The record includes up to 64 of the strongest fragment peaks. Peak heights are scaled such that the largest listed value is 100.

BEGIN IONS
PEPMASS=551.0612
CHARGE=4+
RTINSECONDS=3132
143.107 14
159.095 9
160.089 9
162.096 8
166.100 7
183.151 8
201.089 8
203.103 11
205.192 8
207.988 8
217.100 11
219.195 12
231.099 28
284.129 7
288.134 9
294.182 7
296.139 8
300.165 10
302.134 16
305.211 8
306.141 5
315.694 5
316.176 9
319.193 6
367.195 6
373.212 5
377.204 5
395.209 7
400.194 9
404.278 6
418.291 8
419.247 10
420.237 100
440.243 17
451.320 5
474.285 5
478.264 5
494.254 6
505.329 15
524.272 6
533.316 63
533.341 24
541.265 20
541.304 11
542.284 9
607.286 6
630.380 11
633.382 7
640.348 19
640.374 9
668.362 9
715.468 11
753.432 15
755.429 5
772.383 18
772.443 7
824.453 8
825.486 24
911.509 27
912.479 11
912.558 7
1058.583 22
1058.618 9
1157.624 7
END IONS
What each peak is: y4 (440.243) | y6 (640.348) | y7 (753.432) | y8 (824.453) | y9 (911.509) | y10 (1058.583) | y11 (1157.624) | b1 (420.237) | b2 (533.316) | b3 (630.380) | a2 (505.329) | int. FSA-H2O (288.134) | int. TEA (302.134) | int. FSA (306.141) | intact tag (305.211)
Call: (itraq8)-DLPITEAVFSALVTGHAR
Confidence: 0.99
Other contenders: n/a
Modifications: an iTRAQ 8-plex tag on the N-terminus
Molecular formula: C92[13C]7H161N26[15N]O29
Bonds covered: 10 of 17
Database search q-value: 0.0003
Protein: Leucine-rich PPR motif-containing protein, mitochondrial (Lrpprc, Q6PB66)
Organism: Mus musculus

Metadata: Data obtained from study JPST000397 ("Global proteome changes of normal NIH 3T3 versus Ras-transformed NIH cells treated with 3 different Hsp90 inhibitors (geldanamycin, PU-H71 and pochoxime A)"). The sample was sourced from Mus musculus. The digesting enzyme was trypsin. Measured on TripleTOF 5600.